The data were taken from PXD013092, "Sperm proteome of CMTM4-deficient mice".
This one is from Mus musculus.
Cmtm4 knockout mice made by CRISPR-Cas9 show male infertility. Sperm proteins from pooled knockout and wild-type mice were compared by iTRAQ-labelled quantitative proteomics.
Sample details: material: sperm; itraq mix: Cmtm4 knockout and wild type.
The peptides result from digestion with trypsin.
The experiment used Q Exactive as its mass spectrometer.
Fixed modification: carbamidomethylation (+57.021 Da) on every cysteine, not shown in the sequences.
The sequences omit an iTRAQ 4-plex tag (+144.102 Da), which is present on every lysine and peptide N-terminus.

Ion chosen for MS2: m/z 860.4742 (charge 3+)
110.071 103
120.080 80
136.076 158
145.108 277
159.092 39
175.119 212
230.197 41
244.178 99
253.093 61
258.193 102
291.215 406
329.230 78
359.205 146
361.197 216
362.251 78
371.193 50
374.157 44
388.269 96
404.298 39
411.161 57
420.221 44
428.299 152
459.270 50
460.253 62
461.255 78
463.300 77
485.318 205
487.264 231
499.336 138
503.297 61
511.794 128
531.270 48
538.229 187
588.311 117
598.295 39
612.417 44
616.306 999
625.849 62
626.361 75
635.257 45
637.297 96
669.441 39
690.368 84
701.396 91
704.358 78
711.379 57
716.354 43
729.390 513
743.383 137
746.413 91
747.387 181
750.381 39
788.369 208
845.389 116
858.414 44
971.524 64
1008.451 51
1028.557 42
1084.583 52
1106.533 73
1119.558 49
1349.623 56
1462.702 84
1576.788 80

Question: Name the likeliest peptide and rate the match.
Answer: ALVAIGTHDLDTLSGPFTYTAK
Confidence: 90%

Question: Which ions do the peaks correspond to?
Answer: y1 (291.215) | tag ion (145.108) | imm Y (136.076) | b3 (428.299) | b4 (499.336) | b9^2 (511.794) | imm H (110.071) | imm F (120.080) | y2 (362.251) | b2 (329.230) | y3 (463.300) | y4 (626.361) | y7 (971.524) | b11^2 (625.849) | internal GTHD (411.161) | b5 (612.417) | y8 (1028.557) | b6 (669.441)